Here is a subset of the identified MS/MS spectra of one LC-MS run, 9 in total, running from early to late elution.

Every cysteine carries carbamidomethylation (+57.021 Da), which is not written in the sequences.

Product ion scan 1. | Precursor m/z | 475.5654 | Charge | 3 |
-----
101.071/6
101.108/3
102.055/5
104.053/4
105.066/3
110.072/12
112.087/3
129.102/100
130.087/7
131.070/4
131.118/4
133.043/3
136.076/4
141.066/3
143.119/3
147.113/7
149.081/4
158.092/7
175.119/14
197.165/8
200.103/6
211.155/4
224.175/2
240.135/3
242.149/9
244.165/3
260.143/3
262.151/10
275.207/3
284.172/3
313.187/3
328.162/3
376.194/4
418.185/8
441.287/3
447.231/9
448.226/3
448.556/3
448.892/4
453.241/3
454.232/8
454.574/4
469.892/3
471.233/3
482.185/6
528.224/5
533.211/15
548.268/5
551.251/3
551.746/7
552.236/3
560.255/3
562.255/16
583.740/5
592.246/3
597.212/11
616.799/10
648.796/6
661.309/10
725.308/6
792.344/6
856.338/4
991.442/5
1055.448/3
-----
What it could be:
- KLQAQMKDCM(ox)R [99%]
PTMs: oxidation on M10
Precursor mass error: +0.7 ppm
Explained intensity: 35%
Taxon: Mus musculus
Peak assignments: 101.071 (imm. Q), 101.108 (a1), 104.053 (imm. M), 112.087 (imm. R-NH3), 133.043 (imm. C(cam)), 158.092 (y1-NH3), 175.119 (y1), 224.175 (b2-H2O), 418.185 (y3-CH4SO), 441.287 (b4), 454.232 (prec-CH4SO 3+), 469.892 (prec-NH3 3+), 482.185 (y3), 528.224 (y8 2+), 533.211 (y4-CH4SO), 583.740 (y9-NH3 2+), 597.212 (y4), 616.799 (y10-CH4SO 2+), 648.796 (y10 2+), 661.309 (y5-CH4SO), 725.308 (y5), 792.344 (y6-CH4SO), 856.338 (y6), 991.442 (y8-CH4SO), 1055.448 (y8)

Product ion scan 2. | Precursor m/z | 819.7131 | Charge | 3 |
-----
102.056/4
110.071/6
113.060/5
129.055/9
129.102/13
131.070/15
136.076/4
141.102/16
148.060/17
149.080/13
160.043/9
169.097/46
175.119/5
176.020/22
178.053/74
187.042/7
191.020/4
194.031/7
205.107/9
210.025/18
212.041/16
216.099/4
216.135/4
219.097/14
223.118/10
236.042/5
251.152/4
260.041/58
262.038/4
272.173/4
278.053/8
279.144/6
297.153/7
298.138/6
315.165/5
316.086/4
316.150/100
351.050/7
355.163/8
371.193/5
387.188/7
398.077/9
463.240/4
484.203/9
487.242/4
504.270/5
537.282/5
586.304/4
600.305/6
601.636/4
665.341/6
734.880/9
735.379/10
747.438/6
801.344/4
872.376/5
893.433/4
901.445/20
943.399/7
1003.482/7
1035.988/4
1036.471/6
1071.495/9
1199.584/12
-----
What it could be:
- SKEGKEAGSEPVPEQESTEAAPAE [90%]
PTMs: none
Precursor mass error: -0.7 ppm
Explained intensity: 28%
Taxon: Mus musculus
Peak assignments: 102.056 (imm. E), 148.060 (y1), 216.099 (int AGS), 216.135 (b2), 219.097 (y2), 298.138 (y3-H2O), 315.165 (int KEG), 316.150 (y3), 355.163 (int PEQ), 387.188 (y4), 484.203 (int PEQE), 600.305 (b12 2+), 1035.988 (b20 2+), 1071.495 (b21 2+), 1199.584 (b12)

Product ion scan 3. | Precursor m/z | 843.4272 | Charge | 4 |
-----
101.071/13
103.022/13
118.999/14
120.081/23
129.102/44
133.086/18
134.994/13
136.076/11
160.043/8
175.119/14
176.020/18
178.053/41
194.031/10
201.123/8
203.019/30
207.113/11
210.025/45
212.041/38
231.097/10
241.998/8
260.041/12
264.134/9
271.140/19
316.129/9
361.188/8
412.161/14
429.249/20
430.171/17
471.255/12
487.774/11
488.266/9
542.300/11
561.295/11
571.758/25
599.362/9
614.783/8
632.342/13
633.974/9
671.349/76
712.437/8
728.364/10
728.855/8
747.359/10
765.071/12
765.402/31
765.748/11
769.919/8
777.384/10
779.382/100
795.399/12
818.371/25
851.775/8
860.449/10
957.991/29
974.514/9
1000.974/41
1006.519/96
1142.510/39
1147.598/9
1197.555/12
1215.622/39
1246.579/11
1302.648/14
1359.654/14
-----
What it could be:
- TEMKQEAPPSFLPPEASQLKTDRPQFQNR [90%]
PTMs: none
Precursor mass error: +0.6 ppm
Explained intensity: 28%
Taxon: Mus musculus
Peak assignments: 101.071 (imm. Q), 120.081 (imm. F), 175.119 (y1), 231.097 (b2), 542.300 (int PPSFL), 614.783 (b11-H2O 2+), 671.349 (y17 3+), 728.855 (b13 2+), 777.384 (b14 2+), 818.371 (b7), 851.775 (y22 3+), 957.991 (y16 2+), 1006.519 (y17 2+), 1246.579 (b11), 1359.654 (b12)

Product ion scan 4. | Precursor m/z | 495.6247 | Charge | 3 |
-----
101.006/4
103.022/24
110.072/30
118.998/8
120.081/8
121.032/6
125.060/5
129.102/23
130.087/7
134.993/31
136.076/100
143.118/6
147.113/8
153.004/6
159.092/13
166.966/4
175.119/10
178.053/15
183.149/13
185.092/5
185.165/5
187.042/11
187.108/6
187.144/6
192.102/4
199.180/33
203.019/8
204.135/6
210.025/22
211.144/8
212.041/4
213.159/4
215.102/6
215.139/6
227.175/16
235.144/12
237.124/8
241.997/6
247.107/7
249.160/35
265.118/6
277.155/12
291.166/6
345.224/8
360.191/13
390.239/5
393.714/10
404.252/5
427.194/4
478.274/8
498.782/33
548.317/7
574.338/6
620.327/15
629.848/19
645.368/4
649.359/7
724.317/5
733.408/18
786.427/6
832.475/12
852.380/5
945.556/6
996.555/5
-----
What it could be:
- IIYVPLPDAATRR [99%]
PTMs: none
Precursor mass error: +0.8 ppm
Explained intensity: 34%
Taxon: Mus musculus
Peak assignments: 136.076 (imm. Y), 175.119 (y1), 199.180 (a2), 227.175 (b2), 360.191 (int YVP), 390.239 (b3), 393.714 (y7 2+), 498.782 (y9 2+), 548.317 (y10 2+), 574.338 (y5), 629.848 (y11 2+), 786.427 (y7), 996.555 (y9)

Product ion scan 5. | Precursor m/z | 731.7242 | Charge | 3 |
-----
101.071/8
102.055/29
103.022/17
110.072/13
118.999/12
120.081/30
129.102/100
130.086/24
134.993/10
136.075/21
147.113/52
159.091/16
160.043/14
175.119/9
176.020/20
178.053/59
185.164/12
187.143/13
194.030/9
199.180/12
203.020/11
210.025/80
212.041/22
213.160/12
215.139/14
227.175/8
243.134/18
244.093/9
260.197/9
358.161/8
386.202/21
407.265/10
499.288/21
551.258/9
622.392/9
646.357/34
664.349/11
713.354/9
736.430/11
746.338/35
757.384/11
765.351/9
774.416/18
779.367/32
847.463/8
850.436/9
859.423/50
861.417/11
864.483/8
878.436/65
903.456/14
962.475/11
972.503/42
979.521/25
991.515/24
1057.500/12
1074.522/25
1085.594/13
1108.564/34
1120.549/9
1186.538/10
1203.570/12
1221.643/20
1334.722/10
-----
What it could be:
- KMEEEVLLLEDQNSKFIK [99%]
PTMs: none
Precursor mass error: +5.0 ppm
Explained intensity: 40%
Taxon: Mus musculus
Peak assignments: 101.071 (imm. Q), 102.055 (imm. E), 120.081 (imm. F), 129.102 (y1-H2O), 130.086 (y1-NH3), 147.113 (y1), 260.197 (y2), 358.161 (int EEV), 407.265 (y3), 622.392 (y5), 736.430 (y6), 746.338 (b6), 847.463 (y7-NH3), 859.423 (b7), 864.483 (y7), 972.503 (b8), 979.521 (y8), 1085.594 (b9), 1108.564 (y9), 1221.643 (y10), 1334.722 (y11)

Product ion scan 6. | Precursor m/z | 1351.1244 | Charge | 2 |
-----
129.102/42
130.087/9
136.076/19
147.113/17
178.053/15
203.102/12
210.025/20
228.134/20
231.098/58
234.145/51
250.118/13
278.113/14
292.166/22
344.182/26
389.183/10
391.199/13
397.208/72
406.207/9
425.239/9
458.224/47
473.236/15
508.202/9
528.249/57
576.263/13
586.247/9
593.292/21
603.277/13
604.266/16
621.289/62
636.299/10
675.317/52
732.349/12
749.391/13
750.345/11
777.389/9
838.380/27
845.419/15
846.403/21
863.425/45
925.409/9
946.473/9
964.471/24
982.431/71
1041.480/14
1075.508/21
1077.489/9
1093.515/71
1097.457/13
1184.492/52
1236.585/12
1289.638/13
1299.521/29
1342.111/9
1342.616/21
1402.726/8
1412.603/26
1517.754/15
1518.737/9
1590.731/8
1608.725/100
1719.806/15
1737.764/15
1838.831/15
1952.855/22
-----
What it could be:
- TELNYKNTEPVLDSDGSYFMYSK [99%]
PTMs: none
Precursor mass error: +2.9 ppm
Explained intensity: 87%
Peak assignments: 129.102 (y1-H2O), 130.087 (y1-NH3), 136.076 (imm. Y), 147.113 (y1), 203.102 (a2), 228.134 (int LN), 231.098 (b2), 234.145 (y2), 250.118 (int NY-CO), 278.113 (int NY), 292.166 (int YK), 344.182 (b3), 391.199 (int LNY), 397.208 (y3), 406.207 (int NYK), 425.239 (int PVLD), 458.224 (b4), 473.236 (int KNTE), 528.249 (y4), 593.292 (a5), 603.277 (b5-H2O), 604.266 (b5-NH3), 621.289 (b5), 675.317 (y5), 732.349 (b6-NH3), 838.380 (y6), 845.419 (b7-H2O), 846.403 (b7-NH3), 863.425 (b7), 925.409 (y7), 964.471 (b8), 982.431 (y8), 1075.508 (b9-H2O), 1093.515 (b9), 1097.457 (y9), 1184.492 (y10), 1289.638 (b11), 1299.521 (y11), 1342.111 (prec-H2O 2+), 1342.616 (prec-NH3 2+), 1402.726 (b12), 1412.603 (y12), 1517.754 (b13), 1608.725 (y14), 1719.806 (b15), 1737.764 (y15), 1952.855 (y17)

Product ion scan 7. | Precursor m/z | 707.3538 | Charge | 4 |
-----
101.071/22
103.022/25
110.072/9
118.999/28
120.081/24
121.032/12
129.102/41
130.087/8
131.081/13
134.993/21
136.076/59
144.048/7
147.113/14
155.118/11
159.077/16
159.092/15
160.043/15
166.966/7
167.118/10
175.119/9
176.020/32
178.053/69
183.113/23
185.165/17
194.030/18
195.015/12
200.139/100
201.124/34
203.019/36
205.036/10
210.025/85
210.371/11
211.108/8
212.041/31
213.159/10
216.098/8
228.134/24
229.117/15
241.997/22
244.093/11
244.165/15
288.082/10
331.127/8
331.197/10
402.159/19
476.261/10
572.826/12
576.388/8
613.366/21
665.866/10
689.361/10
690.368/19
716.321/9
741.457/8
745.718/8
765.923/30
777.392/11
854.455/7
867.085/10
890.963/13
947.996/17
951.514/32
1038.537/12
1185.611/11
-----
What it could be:
- NLDDGIDDERLQKEFSPFGTITSTK [90%]
PTMs: none
Precursor mass error: +5.0 ppm
Explained intensity: 30%
Peak assignments: 101.071 (imm. Q), 120.081 (imm. F), 129.102 (y1-H2O), 130.087 (y1-NH3), 147.113 (y1), 159.092 (y3-H2O 2+), 200.139 (a2), 211.108 (b2-NH3), 228.134 (b2), 288.082 (int DDG), 476.261 (y9 2+), 690.368 (y7-NH3), 777.392 (y14-NH3 2+), 854.455 (y8), 867.085 (y23 3+), 951.514 (y9), 1038.537 (y10), 1185.611 (y11)

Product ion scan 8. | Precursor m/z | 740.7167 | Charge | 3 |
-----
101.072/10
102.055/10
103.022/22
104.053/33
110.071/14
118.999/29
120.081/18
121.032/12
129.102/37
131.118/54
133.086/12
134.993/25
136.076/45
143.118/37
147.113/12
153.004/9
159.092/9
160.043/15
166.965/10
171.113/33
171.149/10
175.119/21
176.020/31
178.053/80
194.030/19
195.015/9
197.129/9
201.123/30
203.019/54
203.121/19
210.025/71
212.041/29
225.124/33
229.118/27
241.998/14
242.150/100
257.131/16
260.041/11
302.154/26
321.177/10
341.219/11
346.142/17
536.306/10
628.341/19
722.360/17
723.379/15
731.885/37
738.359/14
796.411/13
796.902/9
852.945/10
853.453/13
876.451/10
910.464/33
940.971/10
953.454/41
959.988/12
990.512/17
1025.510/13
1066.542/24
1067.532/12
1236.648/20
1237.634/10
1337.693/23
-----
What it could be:
- AVMVDLEPTVVDEVRAGTYR [90%]
PTMs: none
Precursor mass error: +1.2 ppm
Explained intensity: 26%
Taxon: Mus musculus
Peak assignments: 102.055 (imm. E), 104.053 (imm. M), 136.076 (imm. Y), 143.118 (a2), 171.113 (b2), 175.119 (y1), 302.154 (b3), 346.142 (int MVD), 723.379 (y6), 731.885 (y13 2+), 796.411 (y14 2+), 852.945 (y15 2+), 853.453 (y15 2+ M+1), 910.464 (y16 2+), 959.988 (y17 2+), 1025.510 (y18 2+), 1066.542 (y9)

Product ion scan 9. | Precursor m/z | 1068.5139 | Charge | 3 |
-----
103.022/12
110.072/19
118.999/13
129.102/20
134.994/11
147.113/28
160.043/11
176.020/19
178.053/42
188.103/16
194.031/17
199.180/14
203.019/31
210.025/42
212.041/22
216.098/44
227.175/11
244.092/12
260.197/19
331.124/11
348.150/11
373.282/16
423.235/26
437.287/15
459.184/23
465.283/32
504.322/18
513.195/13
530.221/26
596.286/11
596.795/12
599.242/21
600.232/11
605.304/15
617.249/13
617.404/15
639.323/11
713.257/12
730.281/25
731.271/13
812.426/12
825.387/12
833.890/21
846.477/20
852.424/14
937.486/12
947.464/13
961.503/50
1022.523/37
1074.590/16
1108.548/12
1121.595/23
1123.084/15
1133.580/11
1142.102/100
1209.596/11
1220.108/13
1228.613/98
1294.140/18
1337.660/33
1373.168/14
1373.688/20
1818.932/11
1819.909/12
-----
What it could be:
- NTDQASMPDNTAAQKVCHLVGINVTDFTR [90%]
PTMs: only the fixed ones
Precursor mass error: +2.0 ppm
Explained intensity: 38%
Taxon: Mus musculus
Peak assignments: 110.072 (imm. H), 188.103 (a2), 216.098 (b2), 331.124 (b3), 423.235 (y3), 459.184 (b4), 513.195 (b5-NH3), 530.221 (b5), 599.242 (b6-H2O), 600.232 (b6-NH3), 617.249 (b6), 730.281 (b7-H2O), 731.271 (b7-NH3), 852.424 (y7), 1022.523 (y9), 1121.595 (y10), 1220.108 (y22-NH3 2+), 1228.613 (y22 2+), 1294.140 (y23 2+), 1337.660 (y24 2+), 1373.168 (y25 2+)

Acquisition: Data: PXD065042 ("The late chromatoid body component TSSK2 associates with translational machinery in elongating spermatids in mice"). The sample was obtained from Mus musculus. Conditions of this sample: strain: C57BL/6; material: testis lysate; treatment: anti-TSSK2 immunoprecipitation; extract: co-immunoprecipitation on Protein G beads. The digest was prepared with trypsin. MS2 spectra: HCD, acquired on Q Exactive HF.